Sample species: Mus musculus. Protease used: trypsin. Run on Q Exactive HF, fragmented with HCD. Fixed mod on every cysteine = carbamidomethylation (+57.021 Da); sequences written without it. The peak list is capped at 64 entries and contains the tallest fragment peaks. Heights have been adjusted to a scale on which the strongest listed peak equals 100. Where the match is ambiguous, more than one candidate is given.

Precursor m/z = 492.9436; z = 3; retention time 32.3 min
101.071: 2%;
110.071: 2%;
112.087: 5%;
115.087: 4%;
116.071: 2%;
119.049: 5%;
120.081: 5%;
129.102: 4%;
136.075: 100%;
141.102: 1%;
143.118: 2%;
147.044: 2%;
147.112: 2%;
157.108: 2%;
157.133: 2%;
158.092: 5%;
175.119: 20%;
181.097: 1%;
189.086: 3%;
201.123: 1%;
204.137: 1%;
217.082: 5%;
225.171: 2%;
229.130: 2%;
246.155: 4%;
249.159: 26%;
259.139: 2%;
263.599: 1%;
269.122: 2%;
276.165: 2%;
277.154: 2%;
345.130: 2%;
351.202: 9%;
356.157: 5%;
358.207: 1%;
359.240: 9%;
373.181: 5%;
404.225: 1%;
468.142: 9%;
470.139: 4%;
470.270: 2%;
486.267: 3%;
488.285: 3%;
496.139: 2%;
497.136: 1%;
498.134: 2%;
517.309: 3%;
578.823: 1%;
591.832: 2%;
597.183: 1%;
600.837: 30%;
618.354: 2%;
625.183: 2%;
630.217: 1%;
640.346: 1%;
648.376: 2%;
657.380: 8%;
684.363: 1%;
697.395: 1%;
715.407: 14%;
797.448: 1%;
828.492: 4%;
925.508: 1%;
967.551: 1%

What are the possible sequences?
YLSERIPTLQTR
Reliability: almost certain
Next best: none

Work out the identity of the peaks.
136.075: imm. Y, 600.837: y10++, 249.159: a2, 175.119: y1, 715.407: y6, 657.380: y11++, 158.092: y1-NH3, 217.082: int(SE), 373.181: int(SER), 112.087: imm. R-NH3, 828.492: y7, 486.267: int(LSER), 189.086: int(SE-CO), 517.309: y4, 618.354: y5, 277.154: b2, 101.071: imm. Q, 648.376: y11-H2O++, 276.165: y2, 591.832: y10-H2O++, 157.108: y1-H2O, 404.225: y3, 358.207: y6++, 201.123: int(LS), 697.395: y6-H2O

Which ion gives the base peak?
Ion: imm. Y. m/z: 136.075. Corresponds to the immonium ion of tyrosine.

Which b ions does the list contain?
b2.